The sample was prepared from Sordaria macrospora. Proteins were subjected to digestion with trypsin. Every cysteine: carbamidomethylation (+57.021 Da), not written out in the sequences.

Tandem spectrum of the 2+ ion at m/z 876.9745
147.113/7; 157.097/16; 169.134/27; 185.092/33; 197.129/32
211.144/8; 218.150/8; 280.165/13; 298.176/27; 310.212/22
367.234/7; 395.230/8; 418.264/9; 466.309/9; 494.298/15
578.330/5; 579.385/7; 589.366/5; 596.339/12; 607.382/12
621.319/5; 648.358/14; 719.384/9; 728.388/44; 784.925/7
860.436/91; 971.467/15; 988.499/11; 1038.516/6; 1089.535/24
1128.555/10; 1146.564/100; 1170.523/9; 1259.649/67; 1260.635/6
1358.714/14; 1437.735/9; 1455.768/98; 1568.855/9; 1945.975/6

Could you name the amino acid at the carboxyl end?
K, lysine.

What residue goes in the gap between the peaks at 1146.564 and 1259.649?
Observed 113.085, residue mass 113.084, matched to leucine or isoleucine (L/I).

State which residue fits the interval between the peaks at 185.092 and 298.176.
The difference is 113.084, which corresponds to leucine or isoleucine (L/I), residue mass 113.084.

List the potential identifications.
SPLPVLGTQPDTESLAK
Match confidence: confident, 99%

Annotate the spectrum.
147.113 y1+ | 218.150 y2+ | 418.264 y4+ | 648.358 y6+ | 860.436 y8+ | 988.499 y9+ | 1089.535 y10+ | 1146.564 y11+ | 1259.649 y12+ | 1358.714 y13+ | 1455.768 y14+ | 728.388 y14++ | 1568.855 y15+ | 784.925 y15++ | 185.092 b2+ | 298.176 b3+ | 395.230 b4+ | 494.298 b5+ | 607.382 b6+ | 971.467 y9-NH3+ | 1128.555 y11-H2O+ | 621.319 y12-H2O++ | 719.384 y14-H2O++ | 280.165 b3-H2O+ | 589.366 b6-H2O+ | 157.097 a2+ | 367.234 a4+ | 579.385 a6+ | 169.134 int. PV-CO | 197.129 int. PV | 211.144 int. PL | 310.212 int. LPV | 596.339 int. PVLGTQ

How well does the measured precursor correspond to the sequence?
The expected m/z is 876.9725, making the error +2.2 ppm.

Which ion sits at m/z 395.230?
m/z 395.230 is assigned as b4+, that is, the first 4 residues (SPLP), charge 1+.

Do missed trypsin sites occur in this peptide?
Zero missed sites.